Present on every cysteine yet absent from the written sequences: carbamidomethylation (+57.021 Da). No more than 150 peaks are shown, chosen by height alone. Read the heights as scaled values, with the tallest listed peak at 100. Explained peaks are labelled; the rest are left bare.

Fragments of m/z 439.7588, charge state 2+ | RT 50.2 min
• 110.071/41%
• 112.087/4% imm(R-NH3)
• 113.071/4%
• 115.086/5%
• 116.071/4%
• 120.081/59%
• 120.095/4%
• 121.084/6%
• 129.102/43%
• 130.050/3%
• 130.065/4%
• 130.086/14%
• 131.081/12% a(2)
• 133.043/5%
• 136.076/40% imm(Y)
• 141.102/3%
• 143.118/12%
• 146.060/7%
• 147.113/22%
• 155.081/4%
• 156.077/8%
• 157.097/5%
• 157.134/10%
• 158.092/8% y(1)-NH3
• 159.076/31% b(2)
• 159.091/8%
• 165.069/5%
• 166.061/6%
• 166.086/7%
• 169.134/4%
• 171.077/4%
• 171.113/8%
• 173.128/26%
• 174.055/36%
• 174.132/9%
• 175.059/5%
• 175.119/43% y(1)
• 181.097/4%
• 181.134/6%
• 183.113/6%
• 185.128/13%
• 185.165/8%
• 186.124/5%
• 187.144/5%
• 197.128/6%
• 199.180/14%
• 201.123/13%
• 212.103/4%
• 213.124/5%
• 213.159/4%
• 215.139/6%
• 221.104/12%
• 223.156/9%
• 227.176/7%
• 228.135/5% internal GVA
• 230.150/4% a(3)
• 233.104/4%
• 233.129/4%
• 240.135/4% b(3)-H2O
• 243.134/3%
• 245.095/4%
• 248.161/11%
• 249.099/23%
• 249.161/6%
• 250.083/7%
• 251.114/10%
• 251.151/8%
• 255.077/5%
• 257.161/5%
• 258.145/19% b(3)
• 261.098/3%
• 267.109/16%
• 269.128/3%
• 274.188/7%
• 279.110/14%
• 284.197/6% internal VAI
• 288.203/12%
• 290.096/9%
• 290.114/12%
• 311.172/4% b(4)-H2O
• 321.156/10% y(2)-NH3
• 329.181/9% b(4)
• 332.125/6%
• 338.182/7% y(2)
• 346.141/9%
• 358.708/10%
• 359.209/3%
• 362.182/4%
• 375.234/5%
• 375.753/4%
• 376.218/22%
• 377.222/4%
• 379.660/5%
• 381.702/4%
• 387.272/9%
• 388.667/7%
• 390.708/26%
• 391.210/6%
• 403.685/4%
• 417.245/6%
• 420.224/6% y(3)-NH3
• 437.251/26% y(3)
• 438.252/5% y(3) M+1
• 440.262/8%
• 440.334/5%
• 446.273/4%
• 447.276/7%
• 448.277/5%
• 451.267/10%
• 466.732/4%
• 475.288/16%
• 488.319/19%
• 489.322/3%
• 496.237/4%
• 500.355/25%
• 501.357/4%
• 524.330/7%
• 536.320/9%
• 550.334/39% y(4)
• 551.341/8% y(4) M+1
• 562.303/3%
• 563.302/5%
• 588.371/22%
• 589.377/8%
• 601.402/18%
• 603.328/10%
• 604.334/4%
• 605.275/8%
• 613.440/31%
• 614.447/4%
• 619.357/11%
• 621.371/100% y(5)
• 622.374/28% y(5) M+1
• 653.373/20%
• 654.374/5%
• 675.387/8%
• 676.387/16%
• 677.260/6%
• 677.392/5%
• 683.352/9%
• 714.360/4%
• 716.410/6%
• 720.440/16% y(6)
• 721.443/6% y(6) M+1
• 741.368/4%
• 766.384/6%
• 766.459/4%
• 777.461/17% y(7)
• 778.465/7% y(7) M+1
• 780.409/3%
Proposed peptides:
* TGVAIVYR [0.99]
Molecular formula: C40H67N11O11
Calculated mass: 877.5022 Da
Intensity explained: 29%
Bonds covered: 7 of 7
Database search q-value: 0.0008
Order not shown by the fragments: none

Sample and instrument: The digesting enzyme was trypsin. Acquisition: HCD on Orbitrap Exploris 480.